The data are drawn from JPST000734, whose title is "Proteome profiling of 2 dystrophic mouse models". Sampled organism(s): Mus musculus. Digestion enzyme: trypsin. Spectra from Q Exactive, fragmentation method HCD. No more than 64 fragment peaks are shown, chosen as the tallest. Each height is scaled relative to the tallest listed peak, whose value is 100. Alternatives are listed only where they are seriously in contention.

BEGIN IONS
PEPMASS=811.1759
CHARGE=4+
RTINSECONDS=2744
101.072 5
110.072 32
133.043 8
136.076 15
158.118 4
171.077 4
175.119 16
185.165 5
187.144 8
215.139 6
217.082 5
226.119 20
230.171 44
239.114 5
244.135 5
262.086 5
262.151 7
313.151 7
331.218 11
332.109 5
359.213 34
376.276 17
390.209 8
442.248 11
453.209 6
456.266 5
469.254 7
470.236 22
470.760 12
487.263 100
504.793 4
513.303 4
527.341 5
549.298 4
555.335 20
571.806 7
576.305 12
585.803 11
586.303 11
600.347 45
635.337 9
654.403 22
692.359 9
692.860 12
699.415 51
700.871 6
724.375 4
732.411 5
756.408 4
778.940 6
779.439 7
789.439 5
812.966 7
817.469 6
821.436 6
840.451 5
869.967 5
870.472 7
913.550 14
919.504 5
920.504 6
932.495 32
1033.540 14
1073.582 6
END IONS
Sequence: EPVVYDTHVNK(+229.16)QVVDDTC(+57.02)TLVIPQSR, probability 0.90
Modifications: a TMT 6/10/11-plex tag on K11 and carbamidomethylation on C18; Calculated mass: 3240.6652 Da; Matched intensity: 58%; Protein match: Titin (Ttn, A2ASS6); Position in protein: 17951-17976; Organism: Mus musculus
Fragment ions:
y4	487.263
y6	699.415
y5	600.347
intact tag	230.171
imm H	110.072
y4-NH3	470.236
PQ internal	226.119
y1	175.119
imm Y	136.076
y8	913.550
TL-CO internal	187.144
imm C(cam)	133.043
y3	390.209
y4-H2O	469.254
b13²⁺ isotope	870.472
y2	262.151
PQS internal	313.151
y9	1073.582
TL internal	215.139
DTHV internal	453.209
TH internal	239.114
b14²⁺	919.504
b13²⁺	869.967
TC(+57.02) internal	262.086
DDT internal	332.109
DT internal	217.082
imm Q	101.072
y4²⁺	244.135
b11²⁺	756.408